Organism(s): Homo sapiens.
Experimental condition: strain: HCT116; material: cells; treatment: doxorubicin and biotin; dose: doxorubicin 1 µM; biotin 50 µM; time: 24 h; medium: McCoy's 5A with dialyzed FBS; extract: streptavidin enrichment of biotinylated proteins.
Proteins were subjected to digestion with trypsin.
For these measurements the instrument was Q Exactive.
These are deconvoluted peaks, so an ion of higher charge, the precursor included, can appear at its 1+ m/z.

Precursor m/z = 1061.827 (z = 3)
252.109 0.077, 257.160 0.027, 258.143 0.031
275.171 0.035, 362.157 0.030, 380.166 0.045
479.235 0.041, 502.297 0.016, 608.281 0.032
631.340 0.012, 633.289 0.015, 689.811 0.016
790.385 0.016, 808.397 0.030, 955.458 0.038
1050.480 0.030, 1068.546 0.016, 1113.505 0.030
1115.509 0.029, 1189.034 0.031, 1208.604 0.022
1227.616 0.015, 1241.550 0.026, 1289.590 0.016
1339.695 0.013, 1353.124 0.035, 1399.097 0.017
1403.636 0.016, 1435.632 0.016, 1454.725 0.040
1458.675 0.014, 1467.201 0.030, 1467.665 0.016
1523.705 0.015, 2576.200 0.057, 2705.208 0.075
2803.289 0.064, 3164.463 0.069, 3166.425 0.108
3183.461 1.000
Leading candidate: HNQVESIFLSAIDMYGHQFC(+119.00)IENLQK 0.85
Theoretical neutral mass: 3182.4624 Da; Matched intensity: 79%; Backbone bonds with an ion: 17 of 25; Stretches of unproven order: S6-I7, S10-I12, M14-Y15, F19-I21, N23-L24, Q25-K26
Fragment matches: 252.109 = b2+, 257.160 = y2-H2O+, 258.143 = y2-NH3+, 275.171 = y2+, 362.157 = b3-H2O+, 380.166 = b3+, 479.235 = b4+, 502.297 = y4+, 608.281 = b5+, 631.340 = y5+, 689.811 = y10++, 790.385 = b7-H2O+, 808.397 = b7+, 955.458 = b8+, 1068.546 = b9+, 1113.505 = y8+, 1208.604 = b11-H2O+, 1241.550 = y9+, 1339.695 = b12+, 1353.124 = y22++, 1435.632 = y11+, 1454.725 = b13+, 1523.705 = y25++, 2576.200 = y21+, 2705.208 = y22+, 3183.461 = prec+